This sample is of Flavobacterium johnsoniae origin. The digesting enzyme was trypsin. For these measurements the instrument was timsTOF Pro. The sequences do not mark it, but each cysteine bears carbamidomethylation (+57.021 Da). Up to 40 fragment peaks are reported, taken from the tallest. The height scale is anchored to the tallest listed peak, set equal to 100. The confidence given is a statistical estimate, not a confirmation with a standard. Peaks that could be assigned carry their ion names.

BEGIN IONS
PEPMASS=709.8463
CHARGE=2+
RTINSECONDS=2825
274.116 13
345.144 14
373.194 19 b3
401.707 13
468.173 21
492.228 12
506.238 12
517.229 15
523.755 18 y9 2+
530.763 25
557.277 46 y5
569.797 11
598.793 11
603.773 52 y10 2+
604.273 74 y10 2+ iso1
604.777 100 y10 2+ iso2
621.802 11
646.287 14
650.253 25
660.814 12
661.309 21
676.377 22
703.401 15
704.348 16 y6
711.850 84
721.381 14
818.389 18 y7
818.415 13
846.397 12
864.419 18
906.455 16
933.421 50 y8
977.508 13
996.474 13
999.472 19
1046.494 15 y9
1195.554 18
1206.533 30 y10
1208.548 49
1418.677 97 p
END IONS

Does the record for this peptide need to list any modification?
No, there is none to report.

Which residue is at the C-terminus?
The residue is arginine (R).

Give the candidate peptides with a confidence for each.
VICLDNFSTGHR
Conf.: near certain, 99%

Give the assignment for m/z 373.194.
m/z 373.194 = b3; the first 3 residues (VIC), charge 1+.

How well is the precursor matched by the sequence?
Theoretical m/z 709.8459; mass error +0.6 ppm.

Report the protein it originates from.
LPS biosynthesis protein WbpP (BKM63_03135, A0A1J7CPV1), residues 33 to 44 (shared; other genes: 1).

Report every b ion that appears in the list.
b3.